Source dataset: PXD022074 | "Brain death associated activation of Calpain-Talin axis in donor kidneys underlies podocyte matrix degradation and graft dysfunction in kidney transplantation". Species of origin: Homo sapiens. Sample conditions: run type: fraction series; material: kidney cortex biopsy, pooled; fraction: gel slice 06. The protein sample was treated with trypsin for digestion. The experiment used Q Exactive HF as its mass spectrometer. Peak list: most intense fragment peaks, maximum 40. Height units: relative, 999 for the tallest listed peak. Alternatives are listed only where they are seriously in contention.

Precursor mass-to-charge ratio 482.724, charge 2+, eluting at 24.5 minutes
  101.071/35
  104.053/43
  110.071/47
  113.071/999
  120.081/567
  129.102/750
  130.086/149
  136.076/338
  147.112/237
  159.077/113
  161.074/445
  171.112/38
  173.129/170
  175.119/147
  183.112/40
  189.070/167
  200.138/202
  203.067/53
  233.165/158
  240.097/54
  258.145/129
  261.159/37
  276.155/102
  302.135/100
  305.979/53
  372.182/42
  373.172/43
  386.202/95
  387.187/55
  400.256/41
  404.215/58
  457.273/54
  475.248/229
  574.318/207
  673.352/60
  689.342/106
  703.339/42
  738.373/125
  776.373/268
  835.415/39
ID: GMSDVAQEK [0.99]
Calculated monoisotopic mass: 963.4331 Da
Matched intensity: 48%
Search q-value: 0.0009
Organism: Homo sapiens
Residues the ladder does not order: G1-M2
Fragment ions: 129.102 -> y1-18; 161.074 -> a2; 776.373 -> y7; 147.112 -> y1; 475.248 -> y4; 574.318 -> y5; 189.070 -> b2; 130.086 -> y1-17; 258.145 -> y2-18; 689.342 -> y6; 276.155 -> y2; 302.135 -> int(SDV); 386.202 -> y3-18; 404.215 -> y3; 387.187 -> y3-17; 104.053 -> imm M; 373.172 -> int(SDVA); 101.071 -> imm Q